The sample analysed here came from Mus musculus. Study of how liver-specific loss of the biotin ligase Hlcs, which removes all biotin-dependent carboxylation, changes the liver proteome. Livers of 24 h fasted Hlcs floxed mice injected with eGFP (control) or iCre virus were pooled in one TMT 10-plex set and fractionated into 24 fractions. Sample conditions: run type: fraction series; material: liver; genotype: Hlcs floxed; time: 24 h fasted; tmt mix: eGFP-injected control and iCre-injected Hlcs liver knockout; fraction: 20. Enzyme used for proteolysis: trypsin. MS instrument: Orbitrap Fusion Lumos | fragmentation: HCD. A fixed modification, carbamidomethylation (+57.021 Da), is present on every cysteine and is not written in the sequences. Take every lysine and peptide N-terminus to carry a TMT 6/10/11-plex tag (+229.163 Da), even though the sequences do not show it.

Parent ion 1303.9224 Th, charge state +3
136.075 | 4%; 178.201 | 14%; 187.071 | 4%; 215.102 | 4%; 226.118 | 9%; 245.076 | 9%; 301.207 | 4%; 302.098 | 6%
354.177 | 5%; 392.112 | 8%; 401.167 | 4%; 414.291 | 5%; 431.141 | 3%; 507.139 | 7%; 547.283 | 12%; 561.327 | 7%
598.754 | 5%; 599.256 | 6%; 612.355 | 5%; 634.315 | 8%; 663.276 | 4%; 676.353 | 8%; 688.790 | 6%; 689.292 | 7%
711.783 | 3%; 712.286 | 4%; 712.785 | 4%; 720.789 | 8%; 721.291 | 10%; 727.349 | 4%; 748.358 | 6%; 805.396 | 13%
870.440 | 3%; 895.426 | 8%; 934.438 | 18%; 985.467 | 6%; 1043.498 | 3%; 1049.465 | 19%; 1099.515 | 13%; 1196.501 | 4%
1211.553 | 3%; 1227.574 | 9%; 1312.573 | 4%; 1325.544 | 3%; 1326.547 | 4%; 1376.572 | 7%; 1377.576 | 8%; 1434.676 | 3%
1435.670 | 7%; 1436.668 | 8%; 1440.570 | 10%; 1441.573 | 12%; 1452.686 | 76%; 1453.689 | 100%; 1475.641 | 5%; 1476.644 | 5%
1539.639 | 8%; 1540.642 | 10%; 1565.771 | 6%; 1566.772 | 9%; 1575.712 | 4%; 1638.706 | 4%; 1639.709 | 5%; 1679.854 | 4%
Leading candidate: ALM[Oxidation]DEEDM[Oxidation]EDVVDADEYLIPQQGFFNSPSTSR
Estimated confidence: near certain
Modifications: oxidation on M3 and oxidation on M8
Precursor error: +0.2 ppm
Matched intensity: 85%
Cleavages seen: 21 of 31
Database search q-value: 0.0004
Protein: Epidermal growth factor receptor (Egfr, Q01279)
Location: 1002-1033
Organism: Mus musculus
Observed mass: 3908.745 Da
Identified fragments:
- 547.28: y5
- 634.32: y6
- 748.36: y7
- 895.43: y8
- 1099.52: y10
- 1227.57: y11
- 1452.69: y13
- 1565.77: y14
- 1043.50: y18++
- 301.21: b1
- 414.29: b2
- 561.33: b3
- 676.35: b4
- 805.40: b5
- 934.44: b6
- 1049.47: b7
- 1196.50: b8
- 1325.54: b9
- 1440.57: b10
- 1539.64: b11
- 1638.71: b12
- 1434.68: y13-H2O
- 1435.67: y13-NH3
- 612.36: b4-CH4SO
- 870.44: b6-CH4SO
- 985.47: b7-CH4SO
- 1376.57: b10-CH4SO
- 1475.64: b11-CH4SO
- 187.07: int. DA
- 215.10: int. DV
- 226.12: int. PQ
- 245.08: int. DE
- 302.10: int. DAD
- 354.18: int. PQQ
- 392.11: int. M[Oxidation]DE
- 401.17: int. VDAD
- 431.14: int. DADE
- 507.14: int. DM[Oxidation]ED
- 136.08: immonium Y
- 1326.55: b9 M+1
- 1377.58: b10-CH4SO M+1
- 1436.67: y13-NH3 M+1
- 1441.57: b10 M+1
- 1453.69: y13 M+1
- 1476.64: b11-CH4SO M+1
- 1540.64: b11 M+1
- 1566.77: y14 M+1
- 1639.71: b12 M+1